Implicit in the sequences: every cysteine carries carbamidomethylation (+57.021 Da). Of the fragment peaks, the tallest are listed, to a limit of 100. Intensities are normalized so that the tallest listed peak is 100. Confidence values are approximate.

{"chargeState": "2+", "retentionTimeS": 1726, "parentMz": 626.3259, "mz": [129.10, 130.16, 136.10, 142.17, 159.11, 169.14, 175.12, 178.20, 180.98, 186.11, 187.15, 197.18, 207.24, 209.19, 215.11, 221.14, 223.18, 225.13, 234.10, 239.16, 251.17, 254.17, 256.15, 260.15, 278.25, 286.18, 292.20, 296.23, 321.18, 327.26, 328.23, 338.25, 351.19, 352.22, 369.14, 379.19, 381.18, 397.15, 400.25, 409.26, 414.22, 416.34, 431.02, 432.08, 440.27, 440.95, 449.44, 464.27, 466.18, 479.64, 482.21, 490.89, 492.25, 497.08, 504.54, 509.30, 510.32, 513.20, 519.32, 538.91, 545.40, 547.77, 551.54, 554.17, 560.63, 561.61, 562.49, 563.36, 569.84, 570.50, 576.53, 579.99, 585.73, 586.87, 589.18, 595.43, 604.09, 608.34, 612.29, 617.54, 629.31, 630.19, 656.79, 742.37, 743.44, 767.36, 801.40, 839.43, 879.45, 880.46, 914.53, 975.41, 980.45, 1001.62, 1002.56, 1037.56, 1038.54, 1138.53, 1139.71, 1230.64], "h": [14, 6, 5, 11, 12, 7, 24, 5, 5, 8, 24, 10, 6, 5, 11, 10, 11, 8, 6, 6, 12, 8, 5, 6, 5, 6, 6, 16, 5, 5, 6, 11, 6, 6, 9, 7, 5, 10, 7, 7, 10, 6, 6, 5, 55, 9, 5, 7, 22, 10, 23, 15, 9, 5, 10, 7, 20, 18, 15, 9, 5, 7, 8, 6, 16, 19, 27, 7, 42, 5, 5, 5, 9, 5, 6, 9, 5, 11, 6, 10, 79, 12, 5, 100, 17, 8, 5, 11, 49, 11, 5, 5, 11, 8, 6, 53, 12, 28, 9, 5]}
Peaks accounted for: 742.37: y5, 629.31: y4, 440.27: y6^2+, 1037.56: y8, 879.45: y6, 569.84: y9^2+, 1138.53: y9, 175.12: y1, 187.15: a2, 466.18: y3, 510.32: b5, 743.44: y5 M+1, 490.89: y7^2+, 519.32: y8^2+, 1038.54: y8 M+1, 630.19: y4 M+1, 980.45: y7, 215.11: b2, 338.25: y2, 880.46: y6 M+1, 197.18: b2-H2O, 617.54: parent-H2O^2+, 1139.71: y9 M+1, 492.25: b5-H2O, 254.17: b3-H2O, 612.29: y4-NH3, 136.10: imm Y, 321.18: y2-NH3, 914.53: b8
ID: ITGTHLYQYR
Est. probability: 0.99
Monoisotopic mass: 1250.6408 Da | Precursor error: -2.8 ppm | Explained intensity: 54% | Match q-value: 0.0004 | Protein match: StAR-related lipid transfer protein 7, mitochondrial (STARD7, Q9NQZ5) | Residues: 157-166 | Taxon: Homo sapiens | Neutral mass: 1250.637 Da | Peptide ends: one end was not made by the enzyme | Order taken from the database: none

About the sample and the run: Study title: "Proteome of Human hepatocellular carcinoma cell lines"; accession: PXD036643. Taxonomy: Homo sapiens. Sample details: run type: fraction series; strain: HCCLM3; material: cultured cells; health: hepatocellular carcinoma; medium: DMEM with 10% fetal bovine serum; extract: whole-cell lysate tryptic peptides, high-pH reversed-phase fractionated; fraction: 5. Proteins were cut into peptides with trypsin. Tandem mass spectra were obtained on Q Exactive HF by means of HCD fragmentation. Fragment masses are of low resolution, good to about 0.5 m/z.